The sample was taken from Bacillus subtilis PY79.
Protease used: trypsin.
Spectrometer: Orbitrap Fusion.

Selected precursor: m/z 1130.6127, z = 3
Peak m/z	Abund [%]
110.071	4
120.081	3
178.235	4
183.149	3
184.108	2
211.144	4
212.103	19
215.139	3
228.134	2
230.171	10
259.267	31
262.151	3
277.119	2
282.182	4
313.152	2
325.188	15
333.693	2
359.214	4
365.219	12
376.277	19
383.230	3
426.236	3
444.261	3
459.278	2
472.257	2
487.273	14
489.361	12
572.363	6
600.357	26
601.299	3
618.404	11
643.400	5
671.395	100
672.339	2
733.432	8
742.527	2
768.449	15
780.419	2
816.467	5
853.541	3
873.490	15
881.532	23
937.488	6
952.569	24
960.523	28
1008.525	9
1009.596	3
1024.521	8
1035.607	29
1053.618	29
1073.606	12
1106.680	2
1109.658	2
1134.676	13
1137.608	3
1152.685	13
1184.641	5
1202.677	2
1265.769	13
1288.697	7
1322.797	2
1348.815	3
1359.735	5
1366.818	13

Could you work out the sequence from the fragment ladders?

The 3+ precursor at m/z 1130.6127 corresponds to a neutral mass of 3388.816 Da.

With water plus a proton (19.018) as the starting point, the y ladder from the C-terminus reads:
y1 376.277: +357.259 = K(+229.16)
y2 489.361: +113.084 = L/I
y3 618.404: +129.043 = E
y4 733.432: +115.028 = D
y6 937.488: +204.056 = maybe G + M(+15.99); order not shown
y7 1024.521: +87.033 = S
y8 1137.608: +113.087 = L/I
Subtracting the last y ion from MH+: 2252.22 = an open gap

b ions: N-terminus first, starting mass one proton (1.007):
b1 359.214: +358.207 = E with the terminal +229.16
b2 487.273: +128.059 = Q
b3 600.357: +113.084 = L/I
b4 671.395: +71.038 = A
b5 768.449: +97.054 = P
b6 881.532: +113.083 = L/I
b7 952.569: +71.037 = A
b8 1053.618: +101.049 = T
b9 1152.685: +99.067 = V
b10 1265.769: +113.084 = L/I
b11 1366.818: +101.049 = T

The complement of y 1137.608 lies 886.40 from b 1366.818: an open gap

Together the steps give (tmt)-EQLAPLATVLT{886.40}LS{204.056}DELK(tmt), with each open stretch written as its mass. Read L as L or I.

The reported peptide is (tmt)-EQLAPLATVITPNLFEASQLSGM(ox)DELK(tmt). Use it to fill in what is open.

The gap of 886.40 is PNLFEASQ, calculated 886.418.
The gap of 204.056 is GM(ox), calculated 204.057.
Calculated mass 3388.821 Da; observed 3388.816 Da.

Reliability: 99%
Peak identities: 376.277 -> y1; 489.361 -> y2; 618.404 -> y3; 733.432 -> y4; 937.488 -> y6; 1024.521 -> y7; 1137.608 -> y8; 359.214 -> b1; 487.273 -> b2; 600.357 -> b3; 671.395 -> b4; 768.449 -> b5; 881.532 -> b6; 952.569 -> b7; 1053.618 -> b8; 1152.685 -> b9; 1265.769 -> b10; 1366.818 -> b11; 816.467 -> y5-CH4SO; 873.490 -> y6-CH4SO; 960.523 -> y7-CH4SO; 1073.606 -> y8-CH4SO; 1288.697 -> y10-CH4SO; 1359.735 -> y11-CH4SO; 1035.607 -> b8-H2O; 1134.676 -> b9-H2O; 1348.815 -> b11-H2O; 459.278 -> a2; 572.363 -> a3; 643.400 -> a4; 853.541 -> a6; 183.149 -> PL-CO internal; 184.108 -> PN-CO internal; 211.144 -> PL internal; 212.103 -> PN internal; 215.139 -> IT internal; 228.134 -> NL internal; 277.119 -> FE internal; 282.182 -> LAP internal; 313.152 -> TPN internal; 325.188 -> PNL internal; 383.230 -> PLAT internal; 426.236 -> ITPN internal; 472.257 -> PNLF internal; 601.299 -> PNLFE internal; 672.339 -> PNLFEA internal; 120.081 -> imm. F; 230.171 -> whole tag